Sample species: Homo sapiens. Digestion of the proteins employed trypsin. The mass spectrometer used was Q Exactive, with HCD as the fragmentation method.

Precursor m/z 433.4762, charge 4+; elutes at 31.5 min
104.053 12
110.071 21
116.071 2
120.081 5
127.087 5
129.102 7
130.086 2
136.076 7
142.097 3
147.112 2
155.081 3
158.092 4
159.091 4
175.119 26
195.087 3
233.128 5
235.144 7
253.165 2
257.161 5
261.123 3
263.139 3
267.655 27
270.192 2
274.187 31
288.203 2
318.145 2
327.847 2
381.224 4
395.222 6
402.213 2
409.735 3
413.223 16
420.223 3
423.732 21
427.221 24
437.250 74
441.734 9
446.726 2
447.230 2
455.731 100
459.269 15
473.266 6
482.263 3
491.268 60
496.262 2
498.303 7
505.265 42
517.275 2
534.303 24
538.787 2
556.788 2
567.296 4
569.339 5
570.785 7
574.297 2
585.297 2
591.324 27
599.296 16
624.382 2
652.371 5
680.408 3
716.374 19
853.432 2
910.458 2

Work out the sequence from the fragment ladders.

Precursor m/z 433.4762 at 4+ works out to 1729.876 Da neutral mass.

y series from the C-terminal end, starting value H2O + H+ (19.018):
y1 175.119: +156.101 = R
y2 274.187: +99.068 = V
y3 437.250: +163.063 = Y
y4 534.303: +97.053 = P
y5 591.324: +57.021 = G
Taking the last y ion from MH+ leaves 1139.56 = a gap that this step does not resolve

b series, N-terminal residue first, counted from a proton (1.007):
b2 270.192: +269.185 = perhaps L/I + R (order unknown)
b4 498.303: +228.111 = perhaps D + L/I, or E + V, or M + P (order unknown)
b5 569.339: +71.036 = A
b6 716.374: +147.035 = M(+15.99)
b7 853.432: +137.058 = H
b8 910.458: +57.026 = G

Given the precursor mass, the b ion at 910.458 and the y ion at 591.324 break bonds that are 230.11 apart: perhaps E + T, or M + V (order unknown)

The steps fix <269.185><228.111>AM(ox)HG<230.11>GPYVR, where a mass stands for residues that they leave open.

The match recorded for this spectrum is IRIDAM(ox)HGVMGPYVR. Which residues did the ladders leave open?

269.185 Da is IR, whose residues add up to 269.185.
228.111 Da is ID, whose residues add up to 228.111.
230.11 Da is VM, whose residues add up to 230.109.
The peptide's calculated mass is 1729.876 Da.

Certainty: 0.99
Annotation: y1 (175.119); y2 (274.187); y3 (437.250); y4 (534.303); y4(2+) (267.655); y5 (591.324); b2 (270.192); b4 (498.303); b5 (569.339); b6 (716.374); b7 (853.432); b7(2+) (427.221); b8 (910.458); b8(2+) (455.731); b9(2+) (505.265); b10(2+) (570.785); b11(2+) (599.296); y1-NH3 (158.092); y2-NH3 (257.161); y3-NH3 (420.223); y4-NH3 (517.275); y5-NH3 (574.297); b2-NH3 (253.165); b2-NH3(2+) (127.087); b8-H2O(2+) (446.726); b9-H2O(2+) (496.262); internal-GP (155.081); internal-HG (195.087); internal-PY-CO (233.128); internal-YV-CO (235.144); internal-PY (261.123); internal-YV (263.139); internal-GPY (318.145); imm(M) (104.053); imm(H) (110.071); imm(Y) (136.076); b8-H2O(2+) M+1 (447.230)